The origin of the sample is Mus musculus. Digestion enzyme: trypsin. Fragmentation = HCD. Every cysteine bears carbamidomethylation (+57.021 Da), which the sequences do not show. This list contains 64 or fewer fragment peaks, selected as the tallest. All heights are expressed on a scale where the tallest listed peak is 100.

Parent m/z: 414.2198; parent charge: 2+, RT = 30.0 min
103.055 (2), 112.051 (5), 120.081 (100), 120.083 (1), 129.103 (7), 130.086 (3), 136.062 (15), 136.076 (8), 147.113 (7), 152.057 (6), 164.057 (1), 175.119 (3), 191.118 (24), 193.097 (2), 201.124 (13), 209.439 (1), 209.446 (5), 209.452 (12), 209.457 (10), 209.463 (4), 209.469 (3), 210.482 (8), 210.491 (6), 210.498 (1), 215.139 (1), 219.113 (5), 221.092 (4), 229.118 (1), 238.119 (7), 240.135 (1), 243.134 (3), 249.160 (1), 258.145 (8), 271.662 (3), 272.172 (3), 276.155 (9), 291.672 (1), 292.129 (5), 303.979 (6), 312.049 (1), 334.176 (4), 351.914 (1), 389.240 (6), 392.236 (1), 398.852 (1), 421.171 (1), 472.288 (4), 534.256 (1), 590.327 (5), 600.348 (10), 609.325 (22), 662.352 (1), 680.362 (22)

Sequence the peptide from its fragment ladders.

Precursor m/z 414.2198, charge 2+, neutral mass 826.425 Da.

y ladder (C-terminus first), start = water + proton (19.018):
y1 147.113: +128.095 = K
y2 276.155: +129.042 = E
y3 389.240: +113.085 = L/I
y5 609.325: +220.085 = a gap that fits G + Y (order open)
y6 680.362: +71.037 = A
Interval from the last y ion to the full peptide (MH+): 147.07 = F

Result: FA<gap 220.085>LEK, incomplete where a mass is shown. L = Leu or Ile.

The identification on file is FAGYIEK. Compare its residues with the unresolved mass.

220.085 = GY (calculated 220.085)
Peptide mass: 826.423 Da (calculated).

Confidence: confident
Peak annotations: imm(F) = 120.081 | y1-H2O = 129.103 | y1-NH3 = 130.086 | imm(Y) = 136.076 | y1 = 147.113 | a2 = 191.118 | GY-CO internal = 193.097 | IE-CO internal = 215.139 | b2 = 219.113 | GY internal = 221.092 | IE internal = 243.134 | y2-H2O = 258.145 | y2 = 276.155 | AGY internal = 292.129 | GYI internal = 334.176 | y3 = 389.240 | y5 = 609.325 | y6-H2O = 662.352 | y6 = 680.362